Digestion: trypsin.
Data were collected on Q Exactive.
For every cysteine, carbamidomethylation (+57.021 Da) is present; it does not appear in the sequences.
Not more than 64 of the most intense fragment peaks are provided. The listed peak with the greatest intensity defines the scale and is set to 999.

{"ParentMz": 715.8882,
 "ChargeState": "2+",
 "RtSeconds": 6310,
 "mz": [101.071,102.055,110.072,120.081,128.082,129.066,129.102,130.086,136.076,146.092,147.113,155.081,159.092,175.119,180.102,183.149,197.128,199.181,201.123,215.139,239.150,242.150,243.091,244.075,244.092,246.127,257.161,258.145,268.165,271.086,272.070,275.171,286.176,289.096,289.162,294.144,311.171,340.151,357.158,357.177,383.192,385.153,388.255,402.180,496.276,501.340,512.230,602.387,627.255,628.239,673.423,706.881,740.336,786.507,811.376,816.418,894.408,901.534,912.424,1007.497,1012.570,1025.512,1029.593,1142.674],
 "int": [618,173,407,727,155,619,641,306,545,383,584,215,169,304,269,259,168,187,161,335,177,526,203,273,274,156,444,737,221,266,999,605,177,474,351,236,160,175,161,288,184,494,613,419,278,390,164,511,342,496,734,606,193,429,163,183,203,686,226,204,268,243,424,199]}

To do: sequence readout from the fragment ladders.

Since the precursor at m/z 715.8882 has charge 2+, its neutral mass is 1429.762 Da.

For the y series, read from the C-terminus and start from water plus a proton (19.018):
y1 147.113: +128.095 = K
y2 275.171: +128.058 = Q
y3 388.255: +113.084 = L/I
y4 501.340: +113.085 = L/I
y5 602.387: +101.047 = T
y6 673.423: +71.036 = A
y7 786.507: +113.084 = L/I
y8 901.534: +115.027 = D
y9 1029.593: +128.059 = Q
y10 1142.674: +113.081 = L/I
Intact peptide (MH+) less the final y ion: 288.10 = a gap, perhaps C(+57.02) + Q

Reading from the N-terminal end, the b series starts at a proton (1.007):
b2 289.096: +288.089 = a gap, perhaps C(+57.02) + Q
b3 402.180: +113.084 = L/I

Combined: [288.089 Da]LQDLATLLQK. These steps give only the mass of each gap. Read L as L or I.

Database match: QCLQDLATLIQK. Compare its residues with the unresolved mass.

The gap of 288.089 is QC(cam), calculated 288.089.
The peptide's calculated mass is 1429.760 Da.

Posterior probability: 99%
Interpreted peaks: 147.113 [y1]; 275.171 [y2]; 388.255 [y3]; 501.340 [y4]; 602.387 [y5]; 673.423 [y6]; 786.507 [y7]; 901.534 [y8]; 1029.593 [y9]; 1142.674 [y10]; 289.096 [b2]; 402.180 [b3]; 129.102 [y1-H2O]; 130.086 [y1-NH3]; 257.161 [y2-H2O]; 258.145 [y2-NH3]; 1012.570 [y9-NH3]; 271.086 [b2-H2O]; 272.070 [b2-NH3]; 385.153 [b3-NH3]; 512.230 [b4-H2O]; 627.255 [b5-H2O]; 628.239 [b5-NH3]; 740.336 [b6-H2O]; 811.376 [b7-H2O]; 912.424 [b8-H2O]; 1025.512 [b9-H2O]; 101.071 [a1]; 706.881 [prec-H2O++]; 197.128 [internal-TL-H2O]; 215.139 [internal-TL]; 242.150 [internal-LQ]; 244.092 [internal-QD]; 268.165 [internal-LAT-H2O]; 286.176 [internal-LAT]; 357.177 [internal-LQD]